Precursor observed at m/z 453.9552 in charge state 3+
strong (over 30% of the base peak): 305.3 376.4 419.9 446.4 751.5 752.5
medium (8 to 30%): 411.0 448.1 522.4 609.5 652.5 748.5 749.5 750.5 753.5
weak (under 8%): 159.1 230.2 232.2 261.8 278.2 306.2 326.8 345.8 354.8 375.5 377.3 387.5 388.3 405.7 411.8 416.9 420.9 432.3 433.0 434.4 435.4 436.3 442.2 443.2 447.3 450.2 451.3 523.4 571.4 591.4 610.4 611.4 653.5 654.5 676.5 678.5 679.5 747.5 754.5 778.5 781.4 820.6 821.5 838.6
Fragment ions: y1 +K[TMTpro] 451.3, y2 +A 522.4, y2(2+) 261.8, y3 +S 609.5, y3(2+) 305.3, y4(2+) +V 354.8, b3 +[TMTpro]-LSF 652.5, b4 +V 751.5, b4(2+) 376.4, b5(2+) +S 419.9, y1-17 434.4, y3-18 591.4, b5-18 820.6, b5-18(2+) 411.0, b6-18(2+) 446.4, precursor-18(3+) 448.1, y1-17 isotope 435.4, y2 isotope 523.4, y3 isotope 610.4, b3 isotope 653.5, b5-18 isotope 821.5
Peptide candidates:
1. [TMTpro]-LSFVSAK[TMTpro] [90%]
Modified residues: a TMTpro tag on the N-terminus and a TMTpro tag on K7 | Precursor error: +1.4 ppm | Source protein: Nectin-2 (NECTIN2, Q92692) | Species: Homo sapiens | Residues the ladder does not order: L1-F3

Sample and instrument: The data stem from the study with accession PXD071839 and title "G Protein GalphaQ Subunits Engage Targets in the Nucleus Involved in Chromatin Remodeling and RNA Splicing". This one is from Homo sapiens. Enzymatic digestion was performed using trypsin. Fragmentation: CID; instrument: Orbitrap Fusion. Fragments were measured at unit resolution, so match them within 0.5 m/z.